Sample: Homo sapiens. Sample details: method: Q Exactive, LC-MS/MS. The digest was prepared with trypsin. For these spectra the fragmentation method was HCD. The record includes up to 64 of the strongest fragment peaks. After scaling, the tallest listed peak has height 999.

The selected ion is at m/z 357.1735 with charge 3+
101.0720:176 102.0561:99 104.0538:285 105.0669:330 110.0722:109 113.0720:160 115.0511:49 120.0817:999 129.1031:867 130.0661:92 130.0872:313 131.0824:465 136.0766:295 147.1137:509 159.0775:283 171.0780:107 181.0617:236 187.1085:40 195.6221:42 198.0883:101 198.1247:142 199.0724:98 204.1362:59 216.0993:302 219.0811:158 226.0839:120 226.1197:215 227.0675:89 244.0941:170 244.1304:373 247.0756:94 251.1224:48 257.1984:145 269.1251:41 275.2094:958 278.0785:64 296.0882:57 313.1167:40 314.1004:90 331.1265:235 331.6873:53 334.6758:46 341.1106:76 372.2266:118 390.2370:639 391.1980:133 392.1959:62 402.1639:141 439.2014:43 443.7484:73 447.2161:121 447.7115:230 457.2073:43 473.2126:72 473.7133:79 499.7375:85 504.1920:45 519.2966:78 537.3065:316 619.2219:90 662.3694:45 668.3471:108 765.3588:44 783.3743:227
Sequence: ASQDMFDKK (very high)
PTMs: none; Chemical formula: C45H72N12O16S; Theoretical neutral mass: 1068.4910 Da; Precursor mass error: +7.2 ppm; Protein match: Hydroxymethylglutaryl-CoA synthase, mitochondrial (HMGCS2, P54868); Observed mass: 1068.499 Da
Peak annotations:
y1: 147.11
y2: 275.21
y3: 390.24
y3++: 195.62
y4: 537.31
y5: 668.35
y5++: 334.68
y6: 783.37
y6++: 392.20
y8++: 499.74
b2: 159.08
b4: 402.16
y1-H2O: 129.10
y1-NH3: 130.09
y2-H2O: 257.20
y3-H2O: 372.23
y3-NH3++: 187.11
y4-H2O: 519.30
y6-H2O: 765.36
y7-H2O++: 447.22
y7-NH3++: 447.71
b3-H2O: 269.13
a2: 131.08
int SQ-H2O: 198.09
int SQ: 216.10
int DM-CO: 219.08
int QD: 244.09
int DK: 244.13
int DM: 247.08
int SQD-H2O: 313.12
int SQD: 331.13
int FDK: 391.20
imm Q: 101.07
imm M: 104.05
imm F: 120.08